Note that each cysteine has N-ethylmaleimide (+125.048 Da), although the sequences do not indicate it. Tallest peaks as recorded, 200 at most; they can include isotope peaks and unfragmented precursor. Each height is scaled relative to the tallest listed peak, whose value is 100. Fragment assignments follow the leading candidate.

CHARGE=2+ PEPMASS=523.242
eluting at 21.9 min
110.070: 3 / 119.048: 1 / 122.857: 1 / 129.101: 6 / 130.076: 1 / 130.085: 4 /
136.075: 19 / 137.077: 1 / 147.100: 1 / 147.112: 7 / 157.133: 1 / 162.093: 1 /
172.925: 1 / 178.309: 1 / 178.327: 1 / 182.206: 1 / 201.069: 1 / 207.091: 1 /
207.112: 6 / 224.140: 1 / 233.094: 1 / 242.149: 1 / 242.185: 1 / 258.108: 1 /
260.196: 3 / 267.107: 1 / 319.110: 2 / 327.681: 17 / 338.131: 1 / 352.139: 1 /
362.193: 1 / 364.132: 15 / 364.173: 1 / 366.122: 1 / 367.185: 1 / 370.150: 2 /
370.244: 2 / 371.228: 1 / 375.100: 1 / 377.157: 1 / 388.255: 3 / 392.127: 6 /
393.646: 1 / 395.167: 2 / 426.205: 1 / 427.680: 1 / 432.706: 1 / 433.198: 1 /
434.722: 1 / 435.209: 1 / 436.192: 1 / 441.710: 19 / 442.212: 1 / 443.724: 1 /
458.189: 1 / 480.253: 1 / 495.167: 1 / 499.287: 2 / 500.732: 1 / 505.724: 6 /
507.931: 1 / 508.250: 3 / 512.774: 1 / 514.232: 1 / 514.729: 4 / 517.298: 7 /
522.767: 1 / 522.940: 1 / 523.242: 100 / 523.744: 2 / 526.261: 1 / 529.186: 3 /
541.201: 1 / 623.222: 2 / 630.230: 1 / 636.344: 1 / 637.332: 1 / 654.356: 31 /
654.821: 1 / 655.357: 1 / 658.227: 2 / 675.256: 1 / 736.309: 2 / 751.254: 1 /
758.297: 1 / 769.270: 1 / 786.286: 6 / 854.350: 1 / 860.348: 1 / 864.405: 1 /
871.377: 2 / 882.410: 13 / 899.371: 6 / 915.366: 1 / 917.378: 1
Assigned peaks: 147.112 is y(1) +K; 260.196 is y(2) +L; 388.255 is y(3) +Q; 517.298 is y(4) +E; 654.356 is y(5) +H; 327.681 is y(5)^2+; 882.410 is y(6) +C; 441.710 is y(6)^2+; 392.127 is b(2) +YC; 529.186 is b(3) +H; 658.227 is b(4) +E; 786.286 is b(5) +Q; 393.646 is b(5)^2+; 899.371 is b(6) +L; 129.101 is y(1)-H2O; 130.085 is y(1)-NH3; 242.185 is y(2)-H2O; 370.244 is y(3)-H2O; 371.228 is y(3)-NH3; 499.287 is y(4)-H2O; 636.344 is y(5)-H2O; 637.332 is y(5)-NH3; 864.405 is y(6)-H2O; 432.706 is y(6)-H2O^2+; 433.198 is y(6)-NH3^2+; 364.132 is a(2); 630.230 is a(4); 758.297 is a(5); 871.377 is a(6); 514.232 is precursor-H2O^2+; 514.729 is precursor-NH3^2+; 523.242 is precursor^2+; 242.149 is int QL; 258.108 is int EQ; 267.107 is int HE; 338.131 is int CH-CO; 366.122 is int CH; 377.157 is int HEQ-H2O; 395.167 is int HEQ; 495.167 is int CHE; 508.250 is int HEQL; 623.222 is int CHEQ; 110.070 is H immonium; 136.075 is Y immonium; 137.077 is Y immonium isotope; 442.212 is y(6)^2+ isotope; 523.744 is precursor^2+ isotope; 655.357 is y(5) isotope
Plausible peptides:
1. YCHEQLK	very strong, 99%
Calculated monoisotopic mass: 1044.4699 Da
Matched intensity: 88%
Bonds covered: 6 of 6

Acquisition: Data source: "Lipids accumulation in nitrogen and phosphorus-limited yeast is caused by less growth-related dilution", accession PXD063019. The study covers Yarrowia lipolytica and Rhodotorula toruloides. The sample: strain: IFO0880; material: cells; method: label-free data-dependent acquisition, Orbitrap Fusion Lumos. enzyme=trypsin. MS2 fragmentation method: HCD.